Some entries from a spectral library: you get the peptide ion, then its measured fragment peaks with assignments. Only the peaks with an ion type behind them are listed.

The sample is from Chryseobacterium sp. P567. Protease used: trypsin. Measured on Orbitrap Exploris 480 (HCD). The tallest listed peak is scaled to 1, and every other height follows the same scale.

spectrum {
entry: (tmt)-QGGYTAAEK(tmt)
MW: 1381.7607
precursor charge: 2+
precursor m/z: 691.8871
peak_mz | height | assignment
136.073 | 0.03 | imm Y
230.170 | 1.00 | whole tag
330.234 | 0.25 | a1
358.229 | 0.52 | b1
376.276 | 0.47 | y1
387.255 | 0.02 | a2
415.250 | 0.13 | b2
444.277 | 0.04 | a3
472.272 | 0.15 | b3
505.318 | 0.23 | y2
576.355 | 0.31 | y3
607.339 | 0.16 | a4
635.335 | 0.26 | b4
647.392 | 0.28 | y4
682.883 | 0.18 | precursor-H2O(2+)
683.375 | 0.26 | precursor-NH3(2+)
708.386 | 0.06 | a5
718.371 | 0.03 | b5-H2O
736.382 | 0.25 | b5
748.440 | 0.28 | y5
779.427 | 0.05 | a6
789.411 | 0.04 | b6-H2O
790.394 | 0.02 | b6-NH3
807.418 | 0.29 | b6
850.461 | 0.03 | a7
878.455 | 0.25 | b7
911.502 | 0.10 | y6
968.525 | 0.12 | y7
979.504 | 0.06 | a8
990.475 | 0.02 | b8-NH3
1007.499 | 0.33 | b8
1025.543 | 0.69 | y8
}
Match confidence: high